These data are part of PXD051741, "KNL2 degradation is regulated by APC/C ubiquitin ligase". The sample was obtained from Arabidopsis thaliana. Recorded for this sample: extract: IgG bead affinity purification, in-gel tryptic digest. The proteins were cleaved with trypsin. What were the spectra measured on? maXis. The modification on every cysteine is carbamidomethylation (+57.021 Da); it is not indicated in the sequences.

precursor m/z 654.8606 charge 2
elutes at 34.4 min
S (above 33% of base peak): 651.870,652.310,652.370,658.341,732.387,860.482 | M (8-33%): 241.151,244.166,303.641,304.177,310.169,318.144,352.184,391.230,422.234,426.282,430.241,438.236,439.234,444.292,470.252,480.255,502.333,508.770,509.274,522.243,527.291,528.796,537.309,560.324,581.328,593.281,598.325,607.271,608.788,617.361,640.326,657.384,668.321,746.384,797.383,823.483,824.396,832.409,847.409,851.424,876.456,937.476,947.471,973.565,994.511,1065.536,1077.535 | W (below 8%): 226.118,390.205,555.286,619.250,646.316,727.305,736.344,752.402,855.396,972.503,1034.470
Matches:
1) FSTIKDDTLLR	confident
Modified residues: none | Formula: C58H97N15O19 | Theoretical neutral mass: 1307.7085 Da | Precursor error: -1.4 ppm | Intensity explained: 21% | Order not fixed by the main ion series: S2-T3, T8-R11
Peak labels: b3-H2O 318.144; y7-NH3^2 422.234; y4 502.333; y10^2 581.328; y5 617.361; y6 732.387; y7 860.482; y8 973.565